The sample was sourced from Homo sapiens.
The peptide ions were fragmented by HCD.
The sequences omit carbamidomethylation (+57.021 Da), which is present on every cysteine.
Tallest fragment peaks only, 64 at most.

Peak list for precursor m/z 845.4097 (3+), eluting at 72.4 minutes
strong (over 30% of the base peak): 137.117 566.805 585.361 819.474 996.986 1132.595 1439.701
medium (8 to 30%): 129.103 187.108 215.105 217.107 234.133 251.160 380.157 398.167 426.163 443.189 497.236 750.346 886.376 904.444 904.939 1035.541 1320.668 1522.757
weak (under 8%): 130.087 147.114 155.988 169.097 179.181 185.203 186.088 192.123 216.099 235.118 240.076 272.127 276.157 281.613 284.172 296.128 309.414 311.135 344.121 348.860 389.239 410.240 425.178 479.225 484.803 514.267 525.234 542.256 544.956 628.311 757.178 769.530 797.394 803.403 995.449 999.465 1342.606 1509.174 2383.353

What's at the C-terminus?
Lysine, i.e. K.

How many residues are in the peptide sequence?
Length: 26 residues.

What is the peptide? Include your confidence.
#1 VDGNGVGQSQAGSGSTPSEPHPVLEK | very strong

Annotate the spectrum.
mz,ion
147.11,y1
276.16,y2
389.24,y3
585.36,y5
819.47,y7
410.24,y7++
1035.54,y9
1132.60,y10
566.81,y10++
1320.67,y12
904.44,y18++
996.99,y20++
215.11,b2
272.13,b3
443.19,b5
542.26,b6
129.10,y1-H2O
130.09,y1-NH3
425.18,b5-H2O
426.16,b5-NH3
525.23,b6-NH3
995.45,b11-H2O
187.11,a2
514.27,a6
186.09,internal GQ
216.10,internal QS
235.12,internal PH
344.12,internal DGNG

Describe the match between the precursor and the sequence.
The mass error is +1.1 ppm, as the calculated m/z is 845.4088.

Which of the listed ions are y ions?
y1, y2, y3, y5, y7, y9, y10, y12, y18 and y20.

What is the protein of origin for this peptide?
YTH domain-containing family protein 2 (YTHDF2, Q9Y5A9), residues 366 to 391.

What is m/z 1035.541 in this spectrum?
The identity of the m/z 1035.541 peak is y9: the last 9 residues (SEPHPVLEK), charge 1+.